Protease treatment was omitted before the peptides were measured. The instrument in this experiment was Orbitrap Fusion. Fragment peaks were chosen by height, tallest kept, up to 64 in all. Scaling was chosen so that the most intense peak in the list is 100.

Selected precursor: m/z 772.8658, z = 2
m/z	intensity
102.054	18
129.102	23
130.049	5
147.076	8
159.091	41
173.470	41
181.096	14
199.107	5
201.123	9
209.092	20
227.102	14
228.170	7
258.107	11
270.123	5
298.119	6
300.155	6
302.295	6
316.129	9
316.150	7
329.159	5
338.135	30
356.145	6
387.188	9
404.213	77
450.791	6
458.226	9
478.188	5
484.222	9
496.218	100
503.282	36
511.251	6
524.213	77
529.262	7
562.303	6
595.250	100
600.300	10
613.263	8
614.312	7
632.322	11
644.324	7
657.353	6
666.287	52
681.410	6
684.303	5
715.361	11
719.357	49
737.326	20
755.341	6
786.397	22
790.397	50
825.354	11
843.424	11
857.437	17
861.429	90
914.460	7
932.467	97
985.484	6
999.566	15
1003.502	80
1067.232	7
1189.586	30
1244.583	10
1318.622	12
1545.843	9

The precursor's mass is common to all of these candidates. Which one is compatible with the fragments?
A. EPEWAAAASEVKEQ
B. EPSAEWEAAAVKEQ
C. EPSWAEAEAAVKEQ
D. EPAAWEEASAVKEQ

The peptide is EPEWAAAASEVKEQ (A). Matched b and y ions per candidate: 16 for A, 5 for B, 5 for C and 7 for D.

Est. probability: 0.99
Marked peaks:
102.054 → a1
130.049 → y1-NH3
147.076 → y1
159.091 → immonium W
199.107 → a2
209.092 → b2-H2O
227.102 → b2
228.170 → int. VK
258.107 → y2-H2O
298.119 → int. EW-H2O
316.129 → int. EW
316.150 → int. SEV
329.159 → int. WAA
338.135 → b3-H2O
356.145 → b3
387.188 → y3-NH3
404.213 → y3
458.226 → y9-NH3^2+
503.282 → y4
524.213 → b4-H2O
595.250 → b5-H2O
613.263 → b5
614.312 → y5-H2O
632.322 → y5
666.287 → b6-H2O
684.303 → b6
719.357 → y6
737.326 → b7-H2O
755.341 → b7
790.397 → y7
843.424 → y8-H2O
861.429 → y8
914.460 → y9-H2O
932.467 → y9
985.484 → y10-H2O
1003.502 → y10
1189.586 → y11
1318.622 → y12